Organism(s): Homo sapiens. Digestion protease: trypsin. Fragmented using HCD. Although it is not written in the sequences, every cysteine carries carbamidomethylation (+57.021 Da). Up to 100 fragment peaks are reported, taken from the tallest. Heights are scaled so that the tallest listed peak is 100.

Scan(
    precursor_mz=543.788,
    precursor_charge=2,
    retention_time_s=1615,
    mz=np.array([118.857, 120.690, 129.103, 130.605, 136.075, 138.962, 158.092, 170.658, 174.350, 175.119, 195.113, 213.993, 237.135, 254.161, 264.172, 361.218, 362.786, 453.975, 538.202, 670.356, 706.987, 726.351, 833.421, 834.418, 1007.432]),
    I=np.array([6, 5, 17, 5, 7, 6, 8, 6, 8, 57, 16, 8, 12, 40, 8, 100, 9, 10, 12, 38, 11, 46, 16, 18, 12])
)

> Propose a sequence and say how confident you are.
PRYPPDSVR - very high

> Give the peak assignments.
immonium Y 136.075
y1-NH3 158.092
y1 175.119
int(PP) 195.113
b2-NH3 237.135
b2 254.161
y3 361.218
y6 670.356
b6 726.351
y7 833.421